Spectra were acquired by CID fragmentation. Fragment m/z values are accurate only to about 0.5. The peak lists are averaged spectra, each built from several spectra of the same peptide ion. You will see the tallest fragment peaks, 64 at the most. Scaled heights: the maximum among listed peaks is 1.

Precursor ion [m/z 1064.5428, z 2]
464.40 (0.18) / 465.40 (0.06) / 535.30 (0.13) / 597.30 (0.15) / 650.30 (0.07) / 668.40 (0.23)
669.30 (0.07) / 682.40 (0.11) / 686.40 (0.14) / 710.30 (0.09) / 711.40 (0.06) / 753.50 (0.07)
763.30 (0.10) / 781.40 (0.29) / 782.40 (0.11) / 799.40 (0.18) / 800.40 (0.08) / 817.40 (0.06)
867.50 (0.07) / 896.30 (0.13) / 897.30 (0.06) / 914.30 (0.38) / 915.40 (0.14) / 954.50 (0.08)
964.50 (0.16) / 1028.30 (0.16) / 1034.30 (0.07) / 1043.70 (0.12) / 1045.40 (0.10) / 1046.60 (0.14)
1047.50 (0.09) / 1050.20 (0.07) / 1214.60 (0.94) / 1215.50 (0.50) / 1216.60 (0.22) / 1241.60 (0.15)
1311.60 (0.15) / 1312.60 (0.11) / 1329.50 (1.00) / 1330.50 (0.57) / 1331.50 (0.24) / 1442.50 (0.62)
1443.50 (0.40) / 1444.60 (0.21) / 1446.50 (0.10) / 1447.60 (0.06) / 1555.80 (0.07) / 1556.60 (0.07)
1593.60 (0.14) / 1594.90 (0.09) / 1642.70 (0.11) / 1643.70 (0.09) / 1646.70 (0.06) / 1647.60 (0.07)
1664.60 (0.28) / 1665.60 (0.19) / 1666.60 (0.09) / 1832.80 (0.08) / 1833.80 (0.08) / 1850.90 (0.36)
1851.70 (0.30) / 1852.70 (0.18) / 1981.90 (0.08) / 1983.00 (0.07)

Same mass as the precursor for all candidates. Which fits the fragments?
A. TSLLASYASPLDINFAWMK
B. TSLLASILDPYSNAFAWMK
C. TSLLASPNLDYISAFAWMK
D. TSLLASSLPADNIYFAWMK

TSLLASILDPYSNAFAWMK (B). Matched b and y ions by option: 11 for A, 19 for B, 13 for C and 11 for D.

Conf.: 99%
Identified fragments: y3 = 464.40, y3 isotope = 465.40, y4 = 535.30, b7-H2O = 668.40, b7-H2O isotope = 669.30, y5 = 682.40, b7 = 686.40, y6 = 753.50, b8-H2O = 781.40, b8-H2O isotope = 782.40, b8 = 799.40, b8 isotope = 800.40, y7 = 867.50, b9-H2O = 896.30, b9-H2O isotope = 897.30, b9 or y16++ = 914.30, y8 = 954.50, y10 = 1214.60, y10 isotope = 1215.50, y11-H2O = 1311.60, y11-H2O isotope = 1312.60, y11 = 1329.50, y11 isotope = 1330.50, y12 = 1442.50, y12 isotope = 1443.50, b14 = 1446.50, b14 isotope = 1447.60, y13 = 1555.80, b15 = 1593.60, y14 = 1642.70, y14 isotope = 1643.70, b16-H2O = 1646.70, b16-NH3 = 1647.60, b16 = 1664.60, b16 isotope = 1665.60, b17-H2O = 1832.80, b17 = 1850.90, b18 = 1981.90, b18 isotope = 1983.00